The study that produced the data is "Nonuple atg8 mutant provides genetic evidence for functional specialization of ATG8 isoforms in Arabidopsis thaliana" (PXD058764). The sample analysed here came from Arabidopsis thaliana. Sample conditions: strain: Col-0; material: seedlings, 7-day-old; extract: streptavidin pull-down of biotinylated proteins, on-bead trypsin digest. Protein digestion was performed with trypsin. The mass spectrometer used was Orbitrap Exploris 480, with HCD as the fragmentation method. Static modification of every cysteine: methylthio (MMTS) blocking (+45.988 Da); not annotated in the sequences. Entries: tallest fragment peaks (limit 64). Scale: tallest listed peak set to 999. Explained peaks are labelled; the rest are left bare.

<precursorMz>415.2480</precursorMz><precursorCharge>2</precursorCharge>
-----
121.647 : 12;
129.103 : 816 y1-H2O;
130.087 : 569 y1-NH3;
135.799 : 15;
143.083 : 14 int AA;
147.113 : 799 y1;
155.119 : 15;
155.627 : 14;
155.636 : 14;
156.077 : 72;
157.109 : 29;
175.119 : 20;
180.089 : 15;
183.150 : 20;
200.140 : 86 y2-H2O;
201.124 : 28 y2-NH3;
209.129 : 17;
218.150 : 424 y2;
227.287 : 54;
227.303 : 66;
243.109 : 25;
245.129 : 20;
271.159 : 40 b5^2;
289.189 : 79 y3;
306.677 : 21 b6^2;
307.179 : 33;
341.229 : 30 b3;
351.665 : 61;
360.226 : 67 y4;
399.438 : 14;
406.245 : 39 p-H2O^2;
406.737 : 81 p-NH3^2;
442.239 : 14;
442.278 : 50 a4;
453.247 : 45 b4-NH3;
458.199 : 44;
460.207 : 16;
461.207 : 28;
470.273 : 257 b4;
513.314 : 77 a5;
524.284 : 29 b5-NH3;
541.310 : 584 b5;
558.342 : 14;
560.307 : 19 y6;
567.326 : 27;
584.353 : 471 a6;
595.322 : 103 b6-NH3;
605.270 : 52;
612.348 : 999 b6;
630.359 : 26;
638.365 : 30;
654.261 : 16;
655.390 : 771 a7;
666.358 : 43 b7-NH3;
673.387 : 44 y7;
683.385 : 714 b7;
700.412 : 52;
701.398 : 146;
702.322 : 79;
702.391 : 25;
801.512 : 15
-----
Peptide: RLAEAAAK (confidence 99%)
Mods: none
Theoretical neutral mass: 828.4818 Da
Backbone bonds with an ion: 7 of 7
Observed mass: 828.481 Da
Order not shown by the fragments: none